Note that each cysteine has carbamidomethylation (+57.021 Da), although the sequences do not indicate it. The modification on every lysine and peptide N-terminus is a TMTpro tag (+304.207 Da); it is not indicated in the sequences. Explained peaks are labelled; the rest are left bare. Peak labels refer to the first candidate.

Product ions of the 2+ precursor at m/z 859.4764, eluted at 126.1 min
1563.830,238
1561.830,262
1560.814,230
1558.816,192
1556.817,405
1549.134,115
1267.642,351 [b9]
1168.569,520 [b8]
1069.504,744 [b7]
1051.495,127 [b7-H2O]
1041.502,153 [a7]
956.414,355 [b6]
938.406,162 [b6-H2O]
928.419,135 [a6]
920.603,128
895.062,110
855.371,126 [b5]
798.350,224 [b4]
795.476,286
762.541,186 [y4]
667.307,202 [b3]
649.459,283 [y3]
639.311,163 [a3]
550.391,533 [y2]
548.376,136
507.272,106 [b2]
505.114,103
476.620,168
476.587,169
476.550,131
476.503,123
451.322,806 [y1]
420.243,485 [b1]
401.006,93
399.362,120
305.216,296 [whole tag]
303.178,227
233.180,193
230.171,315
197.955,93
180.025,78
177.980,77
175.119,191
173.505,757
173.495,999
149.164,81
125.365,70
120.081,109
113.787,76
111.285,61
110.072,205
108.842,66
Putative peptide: DSCMGTLVVK - secure, 99%
Theoretical neutral mass: 1716.9400 Da
Explained intensity: 47%
Protein: Complement C3 (C3, Q2UVX4)
Protein's organism: Bos taurus
Measured neutral mass: 1716.938 Da

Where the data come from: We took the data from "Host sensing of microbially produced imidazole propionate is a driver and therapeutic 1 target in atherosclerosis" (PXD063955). Sample from Mus musculus. The protease used was trypsin. Fragmentation: HCD; instrument: Orbitrap Fusion.